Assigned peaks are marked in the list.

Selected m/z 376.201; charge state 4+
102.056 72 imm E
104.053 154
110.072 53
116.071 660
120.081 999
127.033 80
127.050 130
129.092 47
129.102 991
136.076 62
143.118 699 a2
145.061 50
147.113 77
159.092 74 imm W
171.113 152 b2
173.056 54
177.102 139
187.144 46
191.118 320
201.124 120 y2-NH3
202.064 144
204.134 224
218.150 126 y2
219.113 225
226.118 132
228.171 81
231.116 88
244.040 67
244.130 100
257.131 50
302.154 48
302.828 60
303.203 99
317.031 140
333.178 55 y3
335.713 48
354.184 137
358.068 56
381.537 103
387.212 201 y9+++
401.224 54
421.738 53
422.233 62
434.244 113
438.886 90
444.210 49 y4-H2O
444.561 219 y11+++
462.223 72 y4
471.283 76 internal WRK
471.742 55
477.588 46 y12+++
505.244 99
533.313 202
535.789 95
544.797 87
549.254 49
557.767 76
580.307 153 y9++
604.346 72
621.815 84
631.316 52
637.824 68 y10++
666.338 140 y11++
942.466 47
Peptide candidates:
#1 AVGDWRKNIEDKA (confidence 99%)
Calculated monoisotopic mass: 1500.7685 Da
Matched intensity: 25%
Cleavages seen: 7 of 12
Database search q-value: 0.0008
Protein match: Troponin I (B9VJM2)
Position in protein: 150-162

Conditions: organism=Siniperca chuatsi. Enzyme field: none; sample not digested. Acquisition: HCD on Q Exactive HF.